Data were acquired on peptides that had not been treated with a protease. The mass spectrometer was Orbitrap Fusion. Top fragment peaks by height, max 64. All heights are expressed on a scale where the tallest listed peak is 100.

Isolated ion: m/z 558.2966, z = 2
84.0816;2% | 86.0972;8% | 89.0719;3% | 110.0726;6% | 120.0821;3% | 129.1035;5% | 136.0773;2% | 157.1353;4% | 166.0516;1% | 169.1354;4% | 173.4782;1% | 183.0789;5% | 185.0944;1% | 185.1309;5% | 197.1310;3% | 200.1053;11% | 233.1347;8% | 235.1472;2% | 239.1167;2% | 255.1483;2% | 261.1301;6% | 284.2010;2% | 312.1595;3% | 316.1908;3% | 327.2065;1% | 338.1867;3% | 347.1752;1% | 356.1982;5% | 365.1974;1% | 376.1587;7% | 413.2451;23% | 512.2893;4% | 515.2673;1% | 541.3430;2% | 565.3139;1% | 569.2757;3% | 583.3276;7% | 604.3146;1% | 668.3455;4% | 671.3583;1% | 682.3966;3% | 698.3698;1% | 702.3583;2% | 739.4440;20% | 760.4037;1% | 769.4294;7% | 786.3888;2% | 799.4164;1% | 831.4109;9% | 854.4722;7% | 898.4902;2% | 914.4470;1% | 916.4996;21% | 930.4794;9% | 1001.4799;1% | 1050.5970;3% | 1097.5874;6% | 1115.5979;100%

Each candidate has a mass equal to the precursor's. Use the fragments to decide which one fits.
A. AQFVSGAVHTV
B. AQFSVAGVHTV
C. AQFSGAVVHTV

B, AQFSVAGVHTV. b and y ions that find a matching peak: 7 for A, 10 for B and 7 for C.

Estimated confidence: 0.99
Peak annotations: 110.0726 is H immonium, 120.0821 is F immonium, 183.0789 is b2-NH3, 200.1053 is b2, 327.2065 is int(VAGV), 338.1867 is y3-H2O, 347.1752 is b3, 356.1982 is y3, 365.1974 is int(AGVH), 512.2893 is y5, 515.2673 is b5-H2O, 565.3139 is y6-H2O, 583.3276 is y6, 604.3146 is b6, 682.3966 is y7, 760.4037 is b8, 769.4294 is y8, 898.4902 is y9-H2O, 916.4996 is y9, 1115.5979 is prec
Looks chimeric with: M(ox)LDPTKPPSL (2+, m/z 557.80): 261.1301 is b2, 316.1908 is y3, 376.1587 is b3, 413.2451 is y4, 541.3430 is y5, 702.3583 is b6, 739.4440 is y7, 799.4164 is b7, 854.4722 is y8